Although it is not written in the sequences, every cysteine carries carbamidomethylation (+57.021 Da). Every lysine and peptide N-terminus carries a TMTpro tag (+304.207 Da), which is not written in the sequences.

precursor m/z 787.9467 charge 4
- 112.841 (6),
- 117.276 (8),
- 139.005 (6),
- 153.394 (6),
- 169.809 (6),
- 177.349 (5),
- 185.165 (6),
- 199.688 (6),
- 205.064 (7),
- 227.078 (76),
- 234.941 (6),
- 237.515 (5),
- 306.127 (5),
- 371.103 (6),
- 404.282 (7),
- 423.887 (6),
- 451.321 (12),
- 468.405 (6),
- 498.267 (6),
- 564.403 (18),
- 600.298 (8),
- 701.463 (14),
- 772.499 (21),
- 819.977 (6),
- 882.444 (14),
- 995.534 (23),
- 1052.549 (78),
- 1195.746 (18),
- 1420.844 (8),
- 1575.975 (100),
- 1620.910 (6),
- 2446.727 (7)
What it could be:
1) VFNCGIGM[Oxidation]VVIVSAADAPAAIAHLK | 90%
Mods: oxidation on M8
Theoretical neutral mass: 3147.7434 Da
Matched intensity: 43%
Bond coverage: 10 of 24
Stretches of unproven order: F2-G5, M8-I11, V12-D16, A17-I21
Peak identities: 205.064 is int(GM[Oxidation]), 404.282 is b1, 451.321 is y1, 564.403 is y2, 701.463 is y3, 772.499 is y4, 819.977 is y14²⁺, 882.444 is b5, 995.534 is b6, 1052.549 is b7, 1195.746 is y9

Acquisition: Protease used: trypsin. Note that the instrument was Orbitrap Exploris 480. Fragment peaks have been charge-reduced to 1+ wherever their charge could be determined.